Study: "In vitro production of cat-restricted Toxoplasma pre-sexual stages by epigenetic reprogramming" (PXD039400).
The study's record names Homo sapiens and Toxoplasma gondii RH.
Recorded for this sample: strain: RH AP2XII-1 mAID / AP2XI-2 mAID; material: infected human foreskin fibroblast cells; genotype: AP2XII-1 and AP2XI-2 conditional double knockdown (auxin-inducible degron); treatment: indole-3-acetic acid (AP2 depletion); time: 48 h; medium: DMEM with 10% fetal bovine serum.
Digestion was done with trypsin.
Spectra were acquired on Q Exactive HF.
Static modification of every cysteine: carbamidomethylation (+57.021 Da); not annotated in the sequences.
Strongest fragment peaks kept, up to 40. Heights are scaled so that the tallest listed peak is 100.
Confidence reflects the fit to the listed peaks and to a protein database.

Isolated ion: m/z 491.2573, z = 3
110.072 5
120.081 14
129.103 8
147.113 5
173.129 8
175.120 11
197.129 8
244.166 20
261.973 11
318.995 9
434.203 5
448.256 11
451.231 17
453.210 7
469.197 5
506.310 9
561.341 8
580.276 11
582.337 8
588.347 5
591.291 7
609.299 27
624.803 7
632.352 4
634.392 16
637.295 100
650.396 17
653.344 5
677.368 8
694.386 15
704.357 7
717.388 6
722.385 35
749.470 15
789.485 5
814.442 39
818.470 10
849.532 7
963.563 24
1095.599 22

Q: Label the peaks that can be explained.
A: immonium H at 110.072, immonium F at 120.081, a2 at 129.103, y1 at 175.120, y3-NH3 at 434.203, y3 at 451.231, int SHLD at 453.210, y4 at 580.276, b6-H2O at 591.291, b6 at 609.299, y5 at 637.295, a7 at 694.386, b7 at 722.385

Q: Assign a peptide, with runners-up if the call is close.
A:
1) GVSHLDLLGEFER	99%

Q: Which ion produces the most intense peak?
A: m/z 637.295 is identified as y5, representing the last 5 residues (GEFER), charge 1+.

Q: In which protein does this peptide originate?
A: Cap-specific mRNA (nucleoside-2'-O-)-methyltransferase 2 (BN1205_029110, B9QMY3, Toxoplasma gondii), residues 965 to 977.

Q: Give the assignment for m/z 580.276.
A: The m/z 580.276 peak is y4, meaning the last 4 residues (EFER), charge 1+.

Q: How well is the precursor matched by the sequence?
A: Theoretical m/z = 491.2562, thus error = +2.3 ppm.